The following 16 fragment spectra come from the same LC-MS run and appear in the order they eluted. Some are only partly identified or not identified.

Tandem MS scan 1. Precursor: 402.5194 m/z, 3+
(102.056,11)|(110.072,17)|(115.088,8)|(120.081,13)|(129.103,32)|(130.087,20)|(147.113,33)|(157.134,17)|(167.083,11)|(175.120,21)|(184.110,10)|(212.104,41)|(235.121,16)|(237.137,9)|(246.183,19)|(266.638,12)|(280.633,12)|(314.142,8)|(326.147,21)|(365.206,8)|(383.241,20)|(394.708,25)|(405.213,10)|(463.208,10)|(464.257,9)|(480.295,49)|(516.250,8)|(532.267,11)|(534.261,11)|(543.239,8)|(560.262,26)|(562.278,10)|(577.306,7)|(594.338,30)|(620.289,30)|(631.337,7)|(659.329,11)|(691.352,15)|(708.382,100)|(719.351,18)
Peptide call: GMHFQAEGNSK (90%)
PTMs: none
Interpreted peaks: 147.11 (y(1)) | 129.10 (y(1)-H2O) | 130.09 (y(1)-NH3) | 110.07 (immonium H) | 120.08 (immonium F) | 534.26 (y(5)) | 102.06 (immonium E) | 405.21 (y(4)) | 516.25 (y(5)-H2O)

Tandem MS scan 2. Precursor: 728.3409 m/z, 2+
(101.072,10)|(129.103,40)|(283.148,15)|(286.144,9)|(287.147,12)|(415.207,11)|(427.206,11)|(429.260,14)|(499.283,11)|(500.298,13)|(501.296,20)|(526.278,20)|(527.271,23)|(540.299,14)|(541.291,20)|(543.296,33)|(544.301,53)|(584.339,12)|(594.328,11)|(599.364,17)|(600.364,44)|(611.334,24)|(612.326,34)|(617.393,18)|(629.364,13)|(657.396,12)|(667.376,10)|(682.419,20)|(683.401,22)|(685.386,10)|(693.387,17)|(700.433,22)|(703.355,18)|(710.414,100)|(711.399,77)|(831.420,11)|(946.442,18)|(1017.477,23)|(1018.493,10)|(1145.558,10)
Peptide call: YFQADQGANSGAAR (90%)
PTMs: none
Interpreted peaks: 1017.48 (y(11)) | 946.44 (y(10)) | 703.36 (y(8)) | 283.15 (a(2)) | 831.42 (y(9)) | 101.07 (immonium Q)

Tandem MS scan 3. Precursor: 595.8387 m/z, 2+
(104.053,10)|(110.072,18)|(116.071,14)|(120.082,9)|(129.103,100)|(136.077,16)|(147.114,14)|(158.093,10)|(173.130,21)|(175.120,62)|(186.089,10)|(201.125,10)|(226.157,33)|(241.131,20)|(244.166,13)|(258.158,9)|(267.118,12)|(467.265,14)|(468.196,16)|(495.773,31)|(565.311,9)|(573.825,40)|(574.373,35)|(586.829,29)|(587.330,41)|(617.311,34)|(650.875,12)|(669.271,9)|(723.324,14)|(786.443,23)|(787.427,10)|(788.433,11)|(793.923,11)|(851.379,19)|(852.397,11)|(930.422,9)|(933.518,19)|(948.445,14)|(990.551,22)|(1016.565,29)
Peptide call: TRFPDLTGKR (90%)
PTMs: none
Interpreted peaks: 175.12 (y(1)) | 587.33 (prec-NH3++) | 574.37 (y(5)) | 617.31 (b(5)) | 1016.57 (b(9)) | 586.83 (prec-H2O++) | 786.44 (y(7)) | 241.13 (b(2)-NH3) | 933.52 (y(8)) | 467.27 (y(8)++) | 158.09 (y(1)-NH3) | 258.16 (b(2)) | 120.08 (immonium F)

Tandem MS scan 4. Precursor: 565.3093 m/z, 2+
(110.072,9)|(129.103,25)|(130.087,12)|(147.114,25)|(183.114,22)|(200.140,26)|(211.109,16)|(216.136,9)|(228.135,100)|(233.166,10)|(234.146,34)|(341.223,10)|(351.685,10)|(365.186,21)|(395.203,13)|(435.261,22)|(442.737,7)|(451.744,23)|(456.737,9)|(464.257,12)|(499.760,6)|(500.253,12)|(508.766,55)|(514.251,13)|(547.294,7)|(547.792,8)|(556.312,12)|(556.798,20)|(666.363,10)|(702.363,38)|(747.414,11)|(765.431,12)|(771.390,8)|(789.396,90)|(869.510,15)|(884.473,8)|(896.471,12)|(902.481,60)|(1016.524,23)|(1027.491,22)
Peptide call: LNLSHTVMSK (99%)
PTMs: none
Interpreted peaks: 228.14 (b(2)) | 789.40 (y(7)) | 902.48 (y(8)) | 508.77 (y(9)++) | 702.36 (y(6)) | 234.15 (y(2)) | 200.14 (a(2)) | 129.10 (y(1)-H2O) | 147.11 (y(1)) | 451.74 (y(8)++) | 1016.52 (y(9)) | 365.19 (y(3)) | 556.80 (prec-NH3++) | 211.11 (b(2)-NH3) | 395.20 (y(7)++) | 464.26 (y(4)) | 500.25 (y(9)-NH3++) | 765.43 (b(7)) | 130.09 (y(1)-NH3) | 896.47 (b(8)) | 747.41 (b(7)-H2O) | 341.22 (b(3)) | 666.36 (b(6)) | 351.69 (y(6)++) | 216.14 (y(2)-H2O) | 110.07 (immonium H) | 771.39 (y(7)-H2O) | 884.47 (y(8)-H2O) | 442.74 (y(8)-H2O++) | 499.76 (y(9)-H2O++)

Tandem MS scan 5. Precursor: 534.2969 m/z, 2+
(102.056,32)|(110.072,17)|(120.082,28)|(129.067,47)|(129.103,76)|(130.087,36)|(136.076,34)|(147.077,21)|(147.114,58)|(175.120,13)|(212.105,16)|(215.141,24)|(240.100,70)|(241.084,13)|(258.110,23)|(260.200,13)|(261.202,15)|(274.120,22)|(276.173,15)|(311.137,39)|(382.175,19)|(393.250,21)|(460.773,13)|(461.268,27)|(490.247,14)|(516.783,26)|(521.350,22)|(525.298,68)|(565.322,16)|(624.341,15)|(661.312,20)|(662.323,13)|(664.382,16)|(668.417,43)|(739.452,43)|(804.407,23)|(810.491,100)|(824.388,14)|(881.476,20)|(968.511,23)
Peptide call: EQAAFKFVK (90%)
PTMs: none
Interpreted peaks: 810.49 (y(7)) | 129.10 (y(1)-H2O) | 240.10 (b(2)-H2O) | 525.30 (prec-H2O++) | 147.11 (y(1)) | 668.42 (y(5)) | 739.45 (y(6)) | 311.14 (b(3)-H2O) | 130.09 (y(1)-NH3) | 102.06 (a(1)) | 120.08 (immonium F) | 461.27 (y(8)-NH3++) | 258.11 (b(2)) | 804.41 (b(7)-H2O) | 521.35 (y(4)) | 393.25 (y(3)) | 382.18 (b(4)-H2O) | 276.17 (int FK) | 241.08 (b(2)-NH3)

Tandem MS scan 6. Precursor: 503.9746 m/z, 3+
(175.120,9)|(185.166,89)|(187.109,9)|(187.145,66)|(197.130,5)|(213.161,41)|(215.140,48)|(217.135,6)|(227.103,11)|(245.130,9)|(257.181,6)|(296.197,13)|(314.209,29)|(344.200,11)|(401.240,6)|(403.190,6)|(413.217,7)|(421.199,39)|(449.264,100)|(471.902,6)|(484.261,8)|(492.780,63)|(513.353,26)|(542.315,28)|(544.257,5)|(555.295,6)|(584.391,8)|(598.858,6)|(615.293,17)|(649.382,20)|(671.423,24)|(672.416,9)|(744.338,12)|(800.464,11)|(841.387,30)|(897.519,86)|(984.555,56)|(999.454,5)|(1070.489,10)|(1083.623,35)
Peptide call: IVTIVSPESAPIKR (99%)
PTMs: none
Interpreted peaks: 449.26 (y(8)++) | 185.17 (a(2)) | 897.52 (y(8)) | 187.15 (int TI-CO) | 492.78 (y(9)++) | 984.56 (y(9)) | 215.14 (int TI) | 213.16 (b(2)) | 1083.62 (y(10)) | 314.21 (b(3)) | 542.32 (y(10)++) | 513.35 (y(4)) | 671.42 (y(6)) | 649.38 (y(12)++) | 296.20 (b(3)-H2O) | 800.46 (y(7)) | 227.10 (int PE) | 187.11 (int VS) | 175.12 (y(1)) | 584.39 (y(5)) | 484.26 (y(9)-NH3++) | 257.18 (y(4)++) | 598.86 (y(11)++) | 401.24 (int TIVS)
Probably mixed in: VPFVASAPEAMHEK, charge 3, m/z 504.93; its peaks: 197.13 (b(2)) | 344.20 (b(3)) | 413.22 (y(3)) | 544.26 (y(4)) | 615.29 (y(5)) | 744.34 (y(6)) | 841.39 (y(7))

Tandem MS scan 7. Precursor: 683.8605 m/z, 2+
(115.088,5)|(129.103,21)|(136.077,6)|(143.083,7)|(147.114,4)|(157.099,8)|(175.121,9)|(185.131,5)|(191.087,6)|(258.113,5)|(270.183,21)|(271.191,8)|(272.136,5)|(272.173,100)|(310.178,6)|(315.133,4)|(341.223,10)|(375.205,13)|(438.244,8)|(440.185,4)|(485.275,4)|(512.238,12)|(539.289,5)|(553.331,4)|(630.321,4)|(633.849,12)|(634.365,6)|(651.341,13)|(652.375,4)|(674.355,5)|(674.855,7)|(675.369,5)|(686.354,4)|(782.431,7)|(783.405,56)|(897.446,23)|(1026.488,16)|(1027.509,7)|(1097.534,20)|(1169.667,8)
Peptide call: GVLAENPGEIDPR (99%)
PTMs: none
Interpreted peaks: 272.17 (y(2)) | 783.41 (y(7)) | 897.45 (y(8)) | 270.18 (b(3)) | 129.10 (a(2)) | 1097.53 (y(10)) | 1026.49 (y(9)) | 512.24 (int PGEID) | 341.22 (b(4)) | 175.12 (y(1)) | 157.10 (b(2)) | 674.86 (prec-H2O++) | 185.13 (int LA) | 315.13 (int AEN) | 686.35 (y(6))

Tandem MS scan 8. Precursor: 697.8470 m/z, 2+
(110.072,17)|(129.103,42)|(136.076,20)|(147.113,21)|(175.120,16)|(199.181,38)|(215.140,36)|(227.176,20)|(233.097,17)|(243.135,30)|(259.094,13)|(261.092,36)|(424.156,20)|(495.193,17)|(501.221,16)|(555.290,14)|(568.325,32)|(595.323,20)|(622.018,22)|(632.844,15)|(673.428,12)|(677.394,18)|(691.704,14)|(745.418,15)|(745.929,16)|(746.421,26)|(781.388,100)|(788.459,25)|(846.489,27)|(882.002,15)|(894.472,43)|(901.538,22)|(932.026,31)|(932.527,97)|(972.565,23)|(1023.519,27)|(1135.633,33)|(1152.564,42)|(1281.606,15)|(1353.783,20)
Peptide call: IEEELGESAVYR (99%)
PTMs: none
Interpreted peaks: 781.39 (y(7)) | 894.47 (y(8)) | 1152.56 (y(10)) | 215.14 (a(2)) | 243.14 (b(2)) | 1023.52 (y(9)) | 595.32 (y(5)) | 136.08 (immonium Y) | 175.12 (y(1)) | 501.22 (b(4)) | 1281.61 (y(11))

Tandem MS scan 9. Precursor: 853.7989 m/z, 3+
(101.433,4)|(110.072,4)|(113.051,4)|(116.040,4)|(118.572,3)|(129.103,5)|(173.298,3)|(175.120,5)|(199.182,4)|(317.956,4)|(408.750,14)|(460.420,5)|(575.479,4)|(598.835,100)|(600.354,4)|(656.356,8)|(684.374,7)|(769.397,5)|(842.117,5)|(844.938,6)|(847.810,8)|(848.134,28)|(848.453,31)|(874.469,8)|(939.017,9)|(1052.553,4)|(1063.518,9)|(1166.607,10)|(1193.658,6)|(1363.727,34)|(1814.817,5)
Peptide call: ARDLVEKPLPEDAPPDRLAIMGR (90%)
PTMs: none
Interpreted peaks: 598.84 (y(11)++) | 1363.73 (b(12)) | 848.13 (prec-NH3+++) | 408.75 (y(7)++) | 1166.61 (y(21)++) | 656.36 (y(12)++) | 874.47 (y(16)++) | 684.37 (b(6)) | 175.12 (y(1)) | 769.40 (y(14)++) | 1052.55 (y(19)++)

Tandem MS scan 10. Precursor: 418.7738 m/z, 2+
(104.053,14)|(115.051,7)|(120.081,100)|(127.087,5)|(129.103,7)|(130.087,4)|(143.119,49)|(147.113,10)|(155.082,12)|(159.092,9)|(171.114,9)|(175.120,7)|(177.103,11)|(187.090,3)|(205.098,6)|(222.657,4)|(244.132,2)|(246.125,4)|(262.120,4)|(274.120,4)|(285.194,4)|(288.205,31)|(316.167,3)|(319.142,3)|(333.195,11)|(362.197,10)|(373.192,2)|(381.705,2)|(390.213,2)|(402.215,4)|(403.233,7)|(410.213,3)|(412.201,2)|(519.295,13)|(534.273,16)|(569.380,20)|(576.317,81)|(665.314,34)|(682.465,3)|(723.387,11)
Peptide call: GPLPILAR (90%)
PTMs: none
Interpreted peaks: 569.38 (y(5)) | 155.08 (b(2)) | 175.12 (y(1)) | 127.09 (a(2)) | 285.19 (y(5)++) | 682.47 (y(6))
Probably mixed in: GGFGVSWK, charge 2, m/z 419.22; its peaks: 115.05 (b(2)) | 147.11 (y(1)) | 262.12 (b(3)) | 319.14 (b(4)) | 333.20 (y(2)) | 519.30 (y(4)) | 576.32 (y(5)) | 723.39 (y(6))

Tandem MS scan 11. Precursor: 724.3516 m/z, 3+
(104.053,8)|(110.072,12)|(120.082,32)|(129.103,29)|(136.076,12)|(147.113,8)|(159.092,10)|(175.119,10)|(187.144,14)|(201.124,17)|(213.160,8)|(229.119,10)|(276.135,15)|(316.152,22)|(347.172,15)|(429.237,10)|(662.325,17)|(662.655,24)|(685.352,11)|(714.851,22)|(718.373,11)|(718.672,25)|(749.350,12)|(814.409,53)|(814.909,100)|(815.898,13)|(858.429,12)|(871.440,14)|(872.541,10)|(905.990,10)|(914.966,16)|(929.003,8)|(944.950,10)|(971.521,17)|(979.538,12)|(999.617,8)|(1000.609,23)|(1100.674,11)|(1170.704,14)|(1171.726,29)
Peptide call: WPFDKFSDADRELGTQMK (60%)
Interpreted peaks: 120.08 (immonium F) | 129.10 (y(1)-H2O) | 718.67 (prec-NH3+++) | 749.35 (y(13)++) | 159.09 (immonium W) | 147.11 (y(1)) | 104.05 (immonium M)

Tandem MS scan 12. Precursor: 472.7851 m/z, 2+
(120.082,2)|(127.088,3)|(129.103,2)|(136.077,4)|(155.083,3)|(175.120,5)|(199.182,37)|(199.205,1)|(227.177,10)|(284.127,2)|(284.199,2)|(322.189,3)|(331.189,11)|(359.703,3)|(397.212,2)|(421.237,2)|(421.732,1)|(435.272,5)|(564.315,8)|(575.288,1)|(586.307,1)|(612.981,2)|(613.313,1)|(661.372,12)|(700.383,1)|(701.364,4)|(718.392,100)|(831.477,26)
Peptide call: ILGPELFR (99%)
PTMs: none
Interpreted peaks: 718.39 (y(6)) | 199.18 (a(2)) | 831.48 (y(7)) | 661.37 (y(5)) | 331.19 (y(5)++) | 227.18 (b(2)) | 564.32 (y(4)) | 435.27 (y(3)) | 175.12 (y(1)) | 701.36 (y(6)-NH3) | 127.09 (int GP-CO) | 322.19 (y(2)) | 359.70 (y(6)++) | 155.08 (int GP) | 120.08 (immonium F) | 284.13 (int GPE) | 397.21 (int LGPE) | 284.20 (b(3)) | 700.38 (y(6)-H2O)

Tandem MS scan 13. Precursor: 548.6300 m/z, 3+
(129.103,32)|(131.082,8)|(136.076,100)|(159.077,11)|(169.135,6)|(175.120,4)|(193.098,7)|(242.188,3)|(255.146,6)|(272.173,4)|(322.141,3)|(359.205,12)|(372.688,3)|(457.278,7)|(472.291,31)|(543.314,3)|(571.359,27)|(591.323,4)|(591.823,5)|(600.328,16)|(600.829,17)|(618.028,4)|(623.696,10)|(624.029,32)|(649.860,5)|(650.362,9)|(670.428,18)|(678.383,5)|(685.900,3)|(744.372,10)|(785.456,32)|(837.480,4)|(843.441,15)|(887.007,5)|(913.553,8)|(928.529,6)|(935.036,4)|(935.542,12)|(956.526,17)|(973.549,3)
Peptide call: IM[Oxidation]ADPYVGKLAFFR (50%); MTLEVRVSNDPARR (10%)
More than one sequence is compatible with the scan.
Interpreted peaks, taking the likeliest candidate: 136.08 (immonium Y) | 175.12 (y(1))
Probably mixed in: TGYPVFRDEVLKDVVLSPR, charge 4, m/z 548.31; its peaks: 159.08 (b(2)) | 272.17 (y(2)) | 322.14 (b(3)) | 359.21 (y(3)) | 472.29 (y(4)) | 571.36 (y(5)) | 670.43 (y(6)) | 785.46 (y(7)) | 913.55 (y(8))

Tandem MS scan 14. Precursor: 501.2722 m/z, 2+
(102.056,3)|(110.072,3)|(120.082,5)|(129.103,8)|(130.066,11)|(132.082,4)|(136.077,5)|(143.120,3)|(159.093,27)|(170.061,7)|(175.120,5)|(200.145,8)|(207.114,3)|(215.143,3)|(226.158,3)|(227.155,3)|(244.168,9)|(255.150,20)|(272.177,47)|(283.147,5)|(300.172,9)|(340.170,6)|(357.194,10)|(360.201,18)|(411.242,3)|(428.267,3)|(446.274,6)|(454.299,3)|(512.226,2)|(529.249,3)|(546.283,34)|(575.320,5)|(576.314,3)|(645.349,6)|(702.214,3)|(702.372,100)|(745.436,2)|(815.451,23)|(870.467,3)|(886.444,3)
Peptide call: WLGVWGAGR (99%)
PTMs: none
Interpreted peaks: 702.37 (y(7)) | 272.18 (a(2)) | 546.28 (y(5)) | 159.09 (immonium W) | 815.45 (y(8)) | 360.20 (y(4)) | 357.19 (b(3)) | 300.17 (b(2)) | 645.35 (y(6)) | 175.12 (y(1)) | 529.25 (y(5)-NH3)

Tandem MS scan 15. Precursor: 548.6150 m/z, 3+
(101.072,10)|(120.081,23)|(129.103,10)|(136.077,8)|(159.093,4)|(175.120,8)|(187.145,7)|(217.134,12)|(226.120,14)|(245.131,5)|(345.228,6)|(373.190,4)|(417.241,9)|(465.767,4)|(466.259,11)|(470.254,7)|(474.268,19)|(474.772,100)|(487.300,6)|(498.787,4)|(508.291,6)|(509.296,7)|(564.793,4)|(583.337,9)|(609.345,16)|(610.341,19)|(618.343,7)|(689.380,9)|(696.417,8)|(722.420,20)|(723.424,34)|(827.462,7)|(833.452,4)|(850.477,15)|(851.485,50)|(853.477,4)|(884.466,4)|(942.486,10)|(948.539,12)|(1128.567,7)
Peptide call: ITETAWDMLISHAR (90%)
PTMs: none
Interpreted peaks: 942.49 (y(8)) | 583.34 (y(5)) | 175.12 (y(1)) | 696.42 (y(6)) | 187.15 (a(2)) | 827.46 (y(7)) | 470.25 (y(4)) | 1128.57 (y(9)) | 159.09 (immonium W) | 564.79 (y(9)++)

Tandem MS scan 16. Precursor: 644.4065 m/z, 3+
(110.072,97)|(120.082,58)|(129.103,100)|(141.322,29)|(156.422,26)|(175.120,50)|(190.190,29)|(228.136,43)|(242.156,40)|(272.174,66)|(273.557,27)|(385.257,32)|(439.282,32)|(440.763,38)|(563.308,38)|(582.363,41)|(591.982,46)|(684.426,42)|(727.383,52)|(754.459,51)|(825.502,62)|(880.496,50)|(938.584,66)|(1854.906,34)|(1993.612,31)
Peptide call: VQLAAVLQGILAQQLLPR (90%)
PTMs: none
Interpreted peaks: 938.58 (y(8)) | 272.17 (y(2)) | 825.50 (y(7)) | 754.46 (y(6)) | 175.12 (y(1)) | 228.14 (b(2)) | 582.36 (b(6)) | 385.26 (y(3))

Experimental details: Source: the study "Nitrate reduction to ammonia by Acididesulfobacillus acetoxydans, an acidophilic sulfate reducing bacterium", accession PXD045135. This one is from Acididesulfobacillus acetoxydans. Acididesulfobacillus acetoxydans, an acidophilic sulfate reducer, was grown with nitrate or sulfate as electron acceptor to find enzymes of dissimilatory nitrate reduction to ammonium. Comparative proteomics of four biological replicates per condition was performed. Cells sonicated, proteins reduced, alkylated, captured by protein aggregation capture, trypsin digested, C8 cleanup; nanoLC EASY-nLC1000 C18 50 min gradient, Orbitrap Exploris 480 DDA, MaxQuant LFQ. Recorded for this sample: strain: DSM 29876; material: cells; medium: anoxic basal medium with glycerol and yeast extract; time: mid-exponential phase; treatment: nitrate as electron acceptor (20 mM nitrate). Protease used: trypsin. Fragment spectra were generated by HCD and measured on Orbitrap Exploris 480.